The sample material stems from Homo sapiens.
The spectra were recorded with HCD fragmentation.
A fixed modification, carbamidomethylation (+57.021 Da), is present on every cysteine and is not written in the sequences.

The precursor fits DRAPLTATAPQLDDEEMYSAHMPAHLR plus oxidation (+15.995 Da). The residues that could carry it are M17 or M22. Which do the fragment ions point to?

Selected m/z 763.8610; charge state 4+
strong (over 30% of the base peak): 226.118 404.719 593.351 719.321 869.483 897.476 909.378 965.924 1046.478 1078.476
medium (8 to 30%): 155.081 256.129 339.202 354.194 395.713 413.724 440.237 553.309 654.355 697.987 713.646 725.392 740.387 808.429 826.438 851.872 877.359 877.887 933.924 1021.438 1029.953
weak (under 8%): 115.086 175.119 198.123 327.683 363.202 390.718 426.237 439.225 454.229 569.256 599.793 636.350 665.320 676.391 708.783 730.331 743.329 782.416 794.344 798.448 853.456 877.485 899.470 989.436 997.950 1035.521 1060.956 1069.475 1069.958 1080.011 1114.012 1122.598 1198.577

Result: site M22, DRAPLTATAPQLDDEEMYSAHM(+15.99)PAHLR. What is seen for y6 at 740.387, y9 at 1035.521 and y10 at 1198.577 fits M22 and does not fit M17.

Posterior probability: 99%
Annotation: 175.12 y1, 593.35 y5, 740.39 y6, 439.23 y7++, 1035.52 y9, 1198.58 y10, 599.79 y10++, 665.32 y11++, 794.34 y13++, 851.87 y14++, 909.38 y15++, 965.92 y16++, 1029.95 y17++, 1078.48 y18++, 719.32 y18+++, 1114.01 y19++, 553.31 b5, 654.36 b6, 327.68 b6++, 725.39 b7, 363.20 b7++, 826.44 b8, 413.72 b8++, 897.48 b9, 1122.60 b11, 676.39 y6-CH4SO, 933.92 y16-CH4SO++, 997.95 y17-CH4SO++, 1021.44 y17-NH3++, 1046.48 y18-CH4SO++, 1069.48 y18-H2O++, 1069.96 y18-NH3++, 636.35 b6-H2O, 354.19 b7-H2O++, 808.43 b8-H2O, 404.72 b8-H2O++, 440.24 b9-H2O++, 798.45 a8, 869.48 a9, 198.12 int(PQ-CO), 226.12 int(PQ), 339.20 int(PQL), 454.23 int(PQLD), 569.26 int(PQLDD)